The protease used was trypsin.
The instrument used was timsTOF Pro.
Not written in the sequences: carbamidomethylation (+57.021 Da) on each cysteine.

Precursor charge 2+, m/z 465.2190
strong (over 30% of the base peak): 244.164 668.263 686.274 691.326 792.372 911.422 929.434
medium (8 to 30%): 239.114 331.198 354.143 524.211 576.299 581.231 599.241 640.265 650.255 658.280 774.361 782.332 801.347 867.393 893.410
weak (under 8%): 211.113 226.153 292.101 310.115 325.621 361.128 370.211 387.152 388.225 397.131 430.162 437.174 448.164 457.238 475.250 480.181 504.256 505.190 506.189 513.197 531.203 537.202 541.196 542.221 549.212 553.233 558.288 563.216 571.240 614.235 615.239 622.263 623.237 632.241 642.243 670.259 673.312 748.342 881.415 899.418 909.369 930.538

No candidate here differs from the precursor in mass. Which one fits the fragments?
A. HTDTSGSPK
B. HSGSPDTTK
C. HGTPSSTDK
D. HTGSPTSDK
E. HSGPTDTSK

Choose A, HTDTSGSPK. Count of matched b and y ions: 11 for A, 2 for B, 1 for C, 3 for D and 1 for E.

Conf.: secure
Labelled peaks: y2-H2O = 226.15; b2 = 239.11; y2 = 244.16; y3 = 331.20; b3 = 354.14; y4-H2O = 370.21; b4-H2O = 437.17; y5-H2O = 457.24; y5 = 475.25; b5-H2O = 524.21; b5 = 542.22; y6-H2O = 558.29; y6 = 576.30; b6-H2O = 581.23; b6 = 599.24; a7 = 658.28; b7-H2O = 668.26; y7-H2O = 673.31; b7 = 686.27; y7 = 691.33; y8-H2O = 774.36; y8 = 792.37; prec = 929.43